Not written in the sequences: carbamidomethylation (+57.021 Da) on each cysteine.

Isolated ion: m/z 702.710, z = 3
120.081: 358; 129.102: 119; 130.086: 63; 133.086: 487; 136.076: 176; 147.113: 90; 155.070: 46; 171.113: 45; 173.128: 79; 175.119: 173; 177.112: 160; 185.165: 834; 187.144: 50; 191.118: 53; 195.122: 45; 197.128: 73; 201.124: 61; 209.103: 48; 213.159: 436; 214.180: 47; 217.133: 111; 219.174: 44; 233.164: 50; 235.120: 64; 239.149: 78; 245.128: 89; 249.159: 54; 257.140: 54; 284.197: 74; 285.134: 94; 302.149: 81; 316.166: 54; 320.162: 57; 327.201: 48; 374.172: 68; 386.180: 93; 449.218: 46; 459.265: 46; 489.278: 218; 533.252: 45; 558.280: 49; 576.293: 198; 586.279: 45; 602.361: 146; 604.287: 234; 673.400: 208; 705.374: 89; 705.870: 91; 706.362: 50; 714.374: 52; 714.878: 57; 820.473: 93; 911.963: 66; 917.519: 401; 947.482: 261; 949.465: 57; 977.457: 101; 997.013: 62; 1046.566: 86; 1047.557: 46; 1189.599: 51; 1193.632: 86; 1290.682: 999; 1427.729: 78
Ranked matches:
  LVAFTFHPFEPFAISVQR (99%)
PTMs: none; Formula: C103H148N24O24; Monoisotopic mass: 2105.1098 Da; Share of listed intensity explained: 70%; Source protein: DET1 homolog (DET1, Q7L5Y6); Organism: Homo sapiens; Observed mass: 2105.108 Da; Order taken from the database: F4-F6, S15-Q17
Peak identities: {"175.119": "y1", "489.278": "y4", "602.361": "y5", "673.400": "y6", "820.473": "y7", "917.519": "y8", "459.265": "y8^2+", "1046.566": "y9", "1193.632": "y10", "1290.682": "y11", "1427.729": "y12", "714.374": "y12^2+", "911.963": "y15^2+", "947.482": "y16^2+", "997.013": "y17^2+", "213.159": "b2", "284.197": "b3", "1189.599": "b10", "705.374": "y12-H2O^2+", "705.870": "y12-NH3^2+", "185.165": "a2", "171.113": "internal VA", "173.128": "internal IS-CO", "201.124": "internal IS", "217.133": "internal PF-CO", "235.120": "internal HP", "245.128": "internal PF", "257.140": "internal FH-CO", "285.134": "internal FH", "302.149": "internal AFT-H2O", "316.166": "internal PFA", "320.162": "internal AFT", "374.172": "internal PFE", "386.180": "internal TFH", "533.252": "internal FTFH", "120.081": "imm(F)", "714.878": "y12^2+ 13C"}

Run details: The biological material was derived from Homo sapiens. Recorded for this sample: run type: fraction series; strain: HEK293; material: cells; dose: 250 µg peptide; fraction: 06. Peptides were generated by digestion with trypsin. Fragmented by HCD.